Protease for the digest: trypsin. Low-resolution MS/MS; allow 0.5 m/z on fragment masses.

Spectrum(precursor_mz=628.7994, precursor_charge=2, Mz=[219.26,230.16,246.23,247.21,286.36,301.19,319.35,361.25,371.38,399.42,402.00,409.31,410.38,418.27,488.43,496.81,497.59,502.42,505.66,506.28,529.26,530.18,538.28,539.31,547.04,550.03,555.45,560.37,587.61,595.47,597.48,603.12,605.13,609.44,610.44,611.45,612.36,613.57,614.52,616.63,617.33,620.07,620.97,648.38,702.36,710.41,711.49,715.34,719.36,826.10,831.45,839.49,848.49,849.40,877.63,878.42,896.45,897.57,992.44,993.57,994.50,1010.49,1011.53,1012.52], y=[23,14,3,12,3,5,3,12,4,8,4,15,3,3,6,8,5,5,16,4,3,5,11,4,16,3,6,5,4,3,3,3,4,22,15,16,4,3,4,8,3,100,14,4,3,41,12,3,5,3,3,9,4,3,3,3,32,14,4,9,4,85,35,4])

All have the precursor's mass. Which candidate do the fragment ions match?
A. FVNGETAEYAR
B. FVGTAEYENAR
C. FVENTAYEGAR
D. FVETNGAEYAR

Answer A: FVNGETAEYAR. Matching b and y ions: 17 for A, 8 for B, 7 for C and 12 for D.

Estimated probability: 0.99
Fragment annotation: 219.26: a2, 230.16: b2-NH3, 246.23: y2, 247.21: b2, 361.25: b3, 409.31: y3, 410.38: y3 isotope, 418.27: b4, 496.81: y9-H2O^2, 505.66: y9^2, 529.26: b5-H2O, 538.28: y4, 539.31: y4 isotope, 555.45: y10^2, 609.44: y5, 620.07: precursor-H2O^2, 648.38: b6, 702.36: b7-NH3, 710.41: y6, 711.49: y6 isotope, 719.36: b7, 831.45: b8-NH3, 839.49: y7, 848.49: b8, 849.40: b8 isotope, 878.42: y8-H2O, 896.45: y8, 897.57: y8 isotope, 992.44: y9-H2O, 993.57: b9-H2O or y9-NH3, 1010.49: y9